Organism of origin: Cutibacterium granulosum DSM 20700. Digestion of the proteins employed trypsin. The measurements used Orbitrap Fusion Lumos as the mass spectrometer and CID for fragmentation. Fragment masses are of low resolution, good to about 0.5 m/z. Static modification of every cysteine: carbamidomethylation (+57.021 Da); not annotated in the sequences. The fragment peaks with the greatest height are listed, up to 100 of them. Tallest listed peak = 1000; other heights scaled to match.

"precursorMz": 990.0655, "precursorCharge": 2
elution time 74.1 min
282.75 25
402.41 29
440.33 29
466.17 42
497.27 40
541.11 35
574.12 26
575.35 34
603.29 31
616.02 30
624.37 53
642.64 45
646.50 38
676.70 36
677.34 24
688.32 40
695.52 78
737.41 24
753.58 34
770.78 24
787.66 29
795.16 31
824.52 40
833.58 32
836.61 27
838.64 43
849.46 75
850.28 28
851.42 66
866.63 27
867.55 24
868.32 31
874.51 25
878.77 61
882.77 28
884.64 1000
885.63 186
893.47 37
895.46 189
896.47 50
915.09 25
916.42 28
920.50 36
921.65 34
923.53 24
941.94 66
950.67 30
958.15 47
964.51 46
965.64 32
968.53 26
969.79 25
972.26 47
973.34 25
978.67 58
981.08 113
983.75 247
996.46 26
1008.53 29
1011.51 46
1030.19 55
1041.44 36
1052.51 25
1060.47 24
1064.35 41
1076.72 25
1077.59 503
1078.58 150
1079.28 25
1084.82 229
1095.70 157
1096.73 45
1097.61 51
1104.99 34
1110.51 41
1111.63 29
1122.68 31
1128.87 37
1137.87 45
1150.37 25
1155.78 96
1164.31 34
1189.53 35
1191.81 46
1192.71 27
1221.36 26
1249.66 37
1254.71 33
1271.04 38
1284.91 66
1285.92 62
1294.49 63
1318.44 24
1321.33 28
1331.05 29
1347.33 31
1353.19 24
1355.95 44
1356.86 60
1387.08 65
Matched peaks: 884.64: y8; 1077.59: b10-H2O; 983.75: y9; 1084.82: y10; 895.46: b8; 885.63: y8 isotope; 1095.70: b10; 1078.58: b10-H2O isotope; 981.08: prec-H2O^2+; 1155.78: y11; 695.52: b6; 1284.91: y12; 1285.92: y12 isotope; 978.67: b9-H2O; 624.37: b5; 896.47: b8 isotope; 1137.87: y11-H2O; 1096.73: b10 isotope; 1355.95: y13; 824.52: b7; 787.66: y7; 866.63: y8-H2O
Best match: LIYAYAEATVPLVTVVTR
P(correct): 99%
Theoretical neutral mass: 1978.1139 Da; Precursor error: +1.3 ppm; Intensity explained: 56%; Backbone bonds with an ion: 7 of 17; Neutral mass: 1978.116 Da; Order taken from the database: L1-Y5, L12-R18